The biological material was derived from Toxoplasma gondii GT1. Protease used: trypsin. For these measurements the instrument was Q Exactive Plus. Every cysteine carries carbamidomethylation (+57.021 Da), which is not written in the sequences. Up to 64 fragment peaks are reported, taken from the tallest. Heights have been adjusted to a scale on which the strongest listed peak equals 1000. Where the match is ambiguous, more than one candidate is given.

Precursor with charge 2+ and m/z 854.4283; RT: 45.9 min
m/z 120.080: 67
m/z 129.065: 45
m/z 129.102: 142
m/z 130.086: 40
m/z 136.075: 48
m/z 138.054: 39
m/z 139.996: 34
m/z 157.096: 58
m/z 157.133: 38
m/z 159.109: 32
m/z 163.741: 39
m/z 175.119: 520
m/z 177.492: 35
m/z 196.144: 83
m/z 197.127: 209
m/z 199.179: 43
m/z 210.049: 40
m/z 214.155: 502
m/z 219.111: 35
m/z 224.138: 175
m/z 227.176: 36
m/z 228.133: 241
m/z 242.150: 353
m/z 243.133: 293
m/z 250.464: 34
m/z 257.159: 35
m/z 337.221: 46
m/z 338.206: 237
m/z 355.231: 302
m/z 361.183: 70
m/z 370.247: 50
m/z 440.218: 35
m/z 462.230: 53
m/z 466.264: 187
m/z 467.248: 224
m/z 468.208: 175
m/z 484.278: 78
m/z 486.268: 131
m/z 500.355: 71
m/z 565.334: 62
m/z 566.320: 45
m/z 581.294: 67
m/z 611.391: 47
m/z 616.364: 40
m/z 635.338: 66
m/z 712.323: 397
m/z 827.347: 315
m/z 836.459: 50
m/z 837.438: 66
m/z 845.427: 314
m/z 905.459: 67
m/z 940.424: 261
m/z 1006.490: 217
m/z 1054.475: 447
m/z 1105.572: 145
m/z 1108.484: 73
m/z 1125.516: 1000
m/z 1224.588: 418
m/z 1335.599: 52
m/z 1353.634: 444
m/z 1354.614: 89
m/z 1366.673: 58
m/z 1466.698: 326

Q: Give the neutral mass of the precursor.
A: 1706.842 Da, found by subtracting 1.00728 from the m/z and multiplying the difference by 2.

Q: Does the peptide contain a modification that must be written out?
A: Negative.

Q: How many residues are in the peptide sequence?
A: 15 residues in total.

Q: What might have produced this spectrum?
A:
- QLLEVANLDSYTADR [high]

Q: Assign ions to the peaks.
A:
- y1 +R, 175.12
- y3 +AD, 361.18
- y4 +T, 462.23
- y6 +SY, 712.32
- y7 +D, 827.35
- y8 +L, 940.42
- y9 +N, 1054.48
- y10 +A, 1125.52
- y11 +V, 1224.59
- y12 +E, 1353.63
- y13 +L, 1466.70
- b2 +QL, 242.15
- b3 +L, 355.23
- b4 +E, 484.28
- y10-NH3, 1108.48
- y12-H2O, 1335.60
- b2-H2O, 224.14
- b3-H2O, 337.22
- b3-NH3, 338.21
- b4-H2O, 466.26
- b4-NH3, 467.25
- b5-H2O, 565.33
- b5-NH3, 566.32
- a2, 214.16
- prec-H2O²⁺, 845.43
- int. LL-CO, 199.18
- int. LL, 227.18
- int. NL, 228.13
- int. LE, 243.13
- Imm-Y, 136.08

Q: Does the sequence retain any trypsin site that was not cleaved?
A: No missed cleavages.

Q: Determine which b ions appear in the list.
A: b2, b3 and b4.

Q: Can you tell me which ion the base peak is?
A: What appears at m/z 1125.516 is y10, namely the last 10 residues (ANLDSYTADR), charge 1+.